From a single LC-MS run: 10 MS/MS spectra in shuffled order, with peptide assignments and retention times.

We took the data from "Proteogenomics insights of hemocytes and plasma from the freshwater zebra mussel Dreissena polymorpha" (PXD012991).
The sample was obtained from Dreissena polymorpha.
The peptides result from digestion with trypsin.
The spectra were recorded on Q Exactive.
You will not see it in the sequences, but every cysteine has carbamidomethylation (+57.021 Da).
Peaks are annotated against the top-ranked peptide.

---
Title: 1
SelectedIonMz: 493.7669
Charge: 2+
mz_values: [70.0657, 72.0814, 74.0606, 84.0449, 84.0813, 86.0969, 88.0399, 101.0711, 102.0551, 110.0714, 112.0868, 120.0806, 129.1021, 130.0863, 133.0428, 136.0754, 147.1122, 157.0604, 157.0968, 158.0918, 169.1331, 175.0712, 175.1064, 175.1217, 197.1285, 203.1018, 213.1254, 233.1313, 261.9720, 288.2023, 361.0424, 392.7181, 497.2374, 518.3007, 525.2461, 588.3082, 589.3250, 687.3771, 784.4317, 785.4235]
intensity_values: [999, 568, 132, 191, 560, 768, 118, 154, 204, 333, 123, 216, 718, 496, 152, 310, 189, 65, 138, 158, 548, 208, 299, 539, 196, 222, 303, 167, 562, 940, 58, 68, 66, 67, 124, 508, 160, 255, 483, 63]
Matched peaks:
y2	288.2023
y5	588.3082
y6	687.3771
y7	784.4317
y7++	392.7181
b2	203.1018
y1-NH3	158.0918
a1	74.0606
a2	175.1064
int. PV-CO	169.1331
int. PV	197.1285
int. PVNAD	497.2374
imm(P)	70.0657
imm(V)	72.0814
imm(L/I)	86.0969
imm(D)	88.0399
imm(R-NH3)	112.0868
Best candidate: TTPVNADIR
Assignment confidence: 99%
Also possible: -
Retention time: 29.0 min

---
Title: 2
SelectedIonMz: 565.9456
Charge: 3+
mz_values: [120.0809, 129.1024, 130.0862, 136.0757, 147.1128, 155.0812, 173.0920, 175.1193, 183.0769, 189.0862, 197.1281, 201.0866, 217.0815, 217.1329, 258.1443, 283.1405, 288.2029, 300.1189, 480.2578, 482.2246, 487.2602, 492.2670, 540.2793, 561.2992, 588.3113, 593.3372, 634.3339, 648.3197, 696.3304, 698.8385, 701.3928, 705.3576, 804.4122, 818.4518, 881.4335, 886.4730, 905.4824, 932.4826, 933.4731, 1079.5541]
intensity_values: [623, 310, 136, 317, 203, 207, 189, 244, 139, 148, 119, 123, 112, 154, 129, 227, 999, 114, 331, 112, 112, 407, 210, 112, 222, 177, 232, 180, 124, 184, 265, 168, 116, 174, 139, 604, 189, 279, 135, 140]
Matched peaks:
y1	147.1128
y4	561.2992
y6	804.4122
y8	932.4826
y9	1079.5541
y9++	540.2793
y11++	648.3197
y12++	698.8385
b2	201.0866
y1-H2O	129.1024
y1-NH3	130.0862
y2-H2O	258.1443
b2-H2O	183.0769
a2	173.0920
imm(F)	120.0809
Best candidate: EAVTSEFGADKWVEK
Assignment confidence: 99%
Also possible: -
Retention time: 53.3 min

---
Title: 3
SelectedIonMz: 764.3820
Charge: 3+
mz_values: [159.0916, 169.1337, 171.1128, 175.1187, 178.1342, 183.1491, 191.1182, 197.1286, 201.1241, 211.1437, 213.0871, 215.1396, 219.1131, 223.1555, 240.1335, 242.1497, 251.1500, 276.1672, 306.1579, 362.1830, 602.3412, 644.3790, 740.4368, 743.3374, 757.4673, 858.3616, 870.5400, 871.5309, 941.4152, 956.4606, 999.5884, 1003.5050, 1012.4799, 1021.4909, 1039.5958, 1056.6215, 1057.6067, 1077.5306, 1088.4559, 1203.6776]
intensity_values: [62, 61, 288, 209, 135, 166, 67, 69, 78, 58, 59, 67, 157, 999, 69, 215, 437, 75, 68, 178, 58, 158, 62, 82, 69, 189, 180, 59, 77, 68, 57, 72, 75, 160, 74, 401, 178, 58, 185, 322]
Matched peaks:
y5	644.3790
y6	757.4673
y7	870.5400
y8	999.5884
y9	1056.6215
y10	1203.6776
y10++	602.3412
y16++	956.4606
y18++	1077.5306
b2	251.1500
b6	743.3374
b7	858.3616
b9	1088.4559
y6-NH3	740.4368
y9-NH3	1039.5958
y17-NH3++	1012.4799
b3-H2O	362.1830
b8-H2O	941.4152
a2	223.1555
Best candidate: HIETFDDTEFGEIIRNNIK
Assignment confidence: 99%
Also possible: -
Retention time: 72.4 min

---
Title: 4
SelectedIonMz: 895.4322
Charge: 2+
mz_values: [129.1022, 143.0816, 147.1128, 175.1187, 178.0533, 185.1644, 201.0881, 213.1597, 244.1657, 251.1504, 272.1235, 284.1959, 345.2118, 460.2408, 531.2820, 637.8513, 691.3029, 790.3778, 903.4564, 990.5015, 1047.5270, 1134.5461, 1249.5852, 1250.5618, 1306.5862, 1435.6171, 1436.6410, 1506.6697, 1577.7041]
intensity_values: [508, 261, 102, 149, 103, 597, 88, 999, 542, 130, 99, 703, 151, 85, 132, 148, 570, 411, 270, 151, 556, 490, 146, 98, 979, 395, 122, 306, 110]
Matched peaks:
y1	147.1128
y2	244.1657
y3	345.2118
y4	460.2408
y5	531.2820
y6	691.3029
y7	790.3778
y8	903.4564
y9	990.5015
y10	1047.5270
y11	1134.5461
y12	1249.5852
y13	1306.5862
y14	1435.6171
y15	1506.6697
y16	1577.7041
b2	213.1597
b3	284.1959
y1-H2O	129.1022
a2	185.1644
int. AA	143.0816
int. AE	201.0881
int. AAE	272.1235
Best candidate: VLAAEGDSGSLVCADTPK
Assignment confidence: 99%
Also possible: -
Retention time: 48.8 min

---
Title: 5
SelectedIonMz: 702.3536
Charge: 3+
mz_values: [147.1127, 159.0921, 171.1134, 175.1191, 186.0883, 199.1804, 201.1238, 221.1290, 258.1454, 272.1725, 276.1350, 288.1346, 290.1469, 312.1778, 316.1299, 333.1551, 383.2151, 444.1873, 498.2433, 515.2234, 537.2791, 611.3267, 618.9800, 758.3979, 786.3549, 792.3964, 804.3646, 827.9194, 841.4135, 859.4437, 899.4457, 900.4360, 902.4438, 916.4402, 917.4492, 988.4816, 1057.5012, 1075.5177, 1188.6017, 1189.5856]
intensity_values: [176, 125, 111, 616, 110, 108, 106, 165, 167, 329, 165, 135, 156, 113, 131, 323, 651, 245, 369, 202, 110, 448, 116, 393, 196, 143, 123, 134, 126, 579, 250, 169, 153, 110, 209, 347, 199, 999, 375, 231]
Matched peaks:
y1	175.1191
y2	312.1778
y3	383.2151
y4	498.2433
y5	611.3267
y6	758.3979
y7	859.4437
y8	988.4816
y9	1075.5177
y10	1188.6017
b2	186.0883
b3	333.1551
b8	804.3646
b9	917.4492
y9-H2O	1057.5012
b3-NH3	316.1299
b4-NH3	444.1873
b5-NH3	515.2234
b8-H2O	786.3549
b9-H2O	899.4457
int. GL	171.1134
int. LS	201.1238
int. SGL	258.1454
int. FQ	276.1350
Best candidate: QGFQAQSGLLSETFLDAHR
Assignment confidence: 99%
Also possible: -
Retention time: 71.2 min

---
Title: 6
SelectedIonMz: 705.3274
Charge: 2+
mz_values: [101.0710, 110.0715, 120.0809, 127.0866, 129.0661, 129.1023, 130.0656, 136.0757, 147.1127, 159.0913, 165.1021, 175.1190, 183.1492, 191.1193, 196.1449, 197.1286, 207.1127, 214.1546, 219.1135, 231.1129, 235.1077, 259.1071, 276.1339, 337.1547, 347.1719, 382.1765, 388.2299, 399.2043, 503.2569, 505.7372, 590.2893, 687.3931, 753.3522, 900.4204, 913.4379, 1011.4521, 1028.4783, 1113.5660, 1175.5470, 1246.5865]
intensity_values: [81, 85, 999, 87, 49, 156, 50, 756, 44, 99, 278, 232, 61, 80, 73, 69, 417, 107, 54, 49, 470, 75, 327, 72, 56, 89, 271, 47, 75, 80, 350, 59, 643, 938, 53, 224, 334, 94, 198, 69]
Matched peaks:
y1	175.1190
y3	388.2299
y4	503.2569
y5	590.2893
y6	753.3522
y7	900.4204
y8	1028.4783
y9	1175.5470
y10	1246.5865
b2	235.1077
b3	382.1765
y8-NH3	1011.4521
y8-H2O++	505.7372
a2	207.1127
int. AF-CO	191.1193
int. AF	219.1135
int. FQ	276.1339
int. AFQ	347.1719
imm(Q)	101.0710
imm(F)	120.0809
imm(Y)	136.0757
Best candidate: YAFQFYSDNVR
Assignment confidence: 99%
Also possible: -
Retention time: 63.8 min

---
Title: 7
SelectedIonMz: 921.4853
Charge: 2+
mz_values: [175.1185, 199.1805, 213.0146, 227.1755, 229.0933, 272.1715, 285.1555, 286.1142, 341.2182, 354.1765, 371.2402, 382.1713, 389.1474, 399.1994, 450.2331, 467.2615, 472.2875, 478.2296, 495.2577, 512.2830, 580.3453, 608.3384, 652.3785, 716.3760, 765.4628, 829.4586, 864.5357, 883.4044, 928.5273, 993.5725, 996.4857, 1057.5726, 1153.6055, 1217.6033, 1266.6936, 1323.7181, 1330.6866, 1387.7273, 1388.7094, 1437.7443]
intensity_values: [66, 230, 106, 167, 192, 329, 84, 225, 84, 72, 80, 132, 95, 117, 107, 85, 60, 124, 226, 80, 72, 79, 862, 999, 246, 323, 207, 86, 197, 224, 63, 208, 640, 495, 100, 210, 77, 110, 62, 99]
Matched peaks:
y1	175.1185
y2	272.1715
y3	371.2402
y4	472.2875
y6	716.3760
y7	829.4586
y8	928.5273
y9	1057.5726
y10	1217.6033
y11	1330.6866
b2	227.1755
b3	341.2182
b5	512.2830
y6-CH4SO	652.3785
y7-CH4SO	765.4628
y8-CH4SO	864.5357
y9-CH4SO	993.5725
y10-CH4SO	1153.6055
y11-CH4SO	1266.6936
y13-CH4SO	1437.7443
b5-NH3	495.2577
b6-NH3	608.3384
b9-NH3	996.4857
a2	199.1805
int. NN	229.0933
int. NGL	285.1555
int. NNG	286.1142
int. CEV	389.1474
int. LNNG	399.1994
Best candidate: LLNNGLCEVIPM(ox)TVPR
Assignment confidence: 99%
Also possible: -
Retention time: 70.8 min

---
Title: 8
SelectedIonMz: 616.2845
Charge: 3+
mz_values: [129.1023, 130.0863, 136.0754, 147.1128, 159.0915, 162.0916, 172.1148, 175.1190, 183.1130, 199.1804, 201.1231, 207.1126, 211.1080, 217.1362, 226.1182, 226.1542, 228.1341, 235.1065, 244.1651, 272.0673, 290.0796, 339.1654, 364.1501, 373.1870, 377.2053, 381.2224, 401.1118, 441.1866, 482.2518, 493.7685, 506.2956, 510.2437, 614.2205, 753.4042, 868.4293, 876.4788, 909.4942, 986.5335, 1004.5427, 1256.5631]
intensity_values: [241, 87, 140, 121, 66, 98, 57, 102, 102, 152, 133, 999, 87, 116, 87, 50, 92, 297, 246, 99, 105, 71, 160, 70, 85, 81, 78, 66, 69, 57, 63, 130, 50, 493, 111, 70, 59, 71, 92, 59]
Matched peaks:
y1	147.1128
y2	244.1651
y3	381.2224
y6	753.4042
y6++	377.2053
y7	868.4293
y10	1256.5631
b2	235.1065
b3	364.1501
y1-H2O	129.1023
y1-NH3	130.0863
y2-H2O	226.1542
a2	207.1126
int. PQ	226.1182
int. VQ	228.1341
int. CE-H2O	272.0673
int. CE	290.0796
int. PQF	373.1870
int. PQFH	510.2437
Best candidate: SFEVQCEVDPQFHPK
Assignment confidence: 99%
Also possible: -
Retention time: 50.5 min

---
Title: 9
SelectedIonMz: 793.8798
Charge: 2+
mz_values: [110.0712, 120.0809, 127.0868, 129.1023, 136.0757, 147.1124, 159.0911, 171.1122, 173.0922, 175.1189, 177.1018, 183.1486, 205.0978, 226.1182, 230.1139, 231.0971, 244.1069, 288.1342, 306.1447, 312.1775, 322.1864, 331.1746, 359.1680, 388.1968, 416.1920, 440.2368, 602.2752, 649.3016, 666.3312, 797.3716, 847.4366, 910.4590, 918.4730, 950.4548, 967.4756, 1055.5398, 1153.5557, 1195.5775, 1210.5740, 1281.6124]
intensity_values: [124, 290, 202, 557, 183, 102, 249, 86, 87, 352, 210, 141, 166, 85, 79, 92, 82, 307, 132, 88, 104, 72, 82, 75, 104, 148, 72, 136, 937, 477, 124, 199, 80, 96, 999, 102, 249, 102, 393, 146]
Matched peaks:
y1	175.1189
y2	312.1775
y3	440.2368
y5	666.3312
y6	797.3716
y7	910.4590
y8	967.4756
y9	1153.5557
y10	1210.5740
y11	1281.6124
b2	205.0978
b3	306.1447
y5-NH3	649.3016
y8-NH3	950.4548
b3-H2O	288.1342
b4-H2O	359.1680
b5-H2O	416.1920
b6-H2O	602.2752
a2	177.1018
int. GL	171.1122
int. TA	173.0922
int. TAG	230.1139
int. GW	244.1069
imm(H)	110.0712
imm(F)	120.0809
imm(W)	159.0911
Best candidate: GFTAGWGLMPEQHR
Assignment confidence: 99%
Also possible: -
Retention time: 61.0 min

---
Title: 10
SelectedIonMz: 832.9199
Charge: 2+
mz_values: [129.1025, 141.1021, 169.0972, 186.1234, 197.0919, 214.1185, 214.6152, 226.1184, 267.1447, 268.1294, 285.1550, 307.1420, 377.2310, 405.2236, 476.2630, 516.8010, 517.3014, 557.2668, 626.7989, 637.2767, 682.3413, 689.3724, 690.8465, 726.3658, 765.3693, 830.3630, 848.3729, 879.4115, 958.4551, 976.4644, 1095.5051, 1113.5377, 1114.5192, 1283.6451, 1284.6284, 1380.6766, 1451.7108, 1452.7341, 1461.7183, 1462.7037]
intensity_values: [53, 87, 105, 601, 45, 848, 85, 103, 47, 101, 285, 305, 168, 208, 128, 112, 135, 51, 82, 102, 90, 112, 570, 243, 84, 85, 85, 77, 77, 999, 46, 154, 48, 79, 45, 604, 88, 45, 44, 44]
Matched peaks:
y2	307.1420
y5	637.2767
y6	765.3693
y7	879.4115
y8	976.4644
y9	1113.5377
y9++	557.2668
y11	1283.6451
y12	1380.6766
y12++	690.8465
y13	1451.7108
y13++	726.3658
b2	214.1185
b3	285.1550
b7	689.3724
y1-H2O	129.1025
y8-H2O	958.4551
y9-H2O	1095.5051
y12-NH3++	682.3413
b2-NH3	197.0919
b3-H2O	267.1447
b3-NH3	268.1294
a2	186.1234
int. AP-CO	141.1021
int. AP	169.0972
int. APG	226.1184
int. PGLH	405.2236
Best candidate: NVAPGLHPNKGSWCK
Assignment confidence: 99%
Also possible: -
Retention time: 27.1 min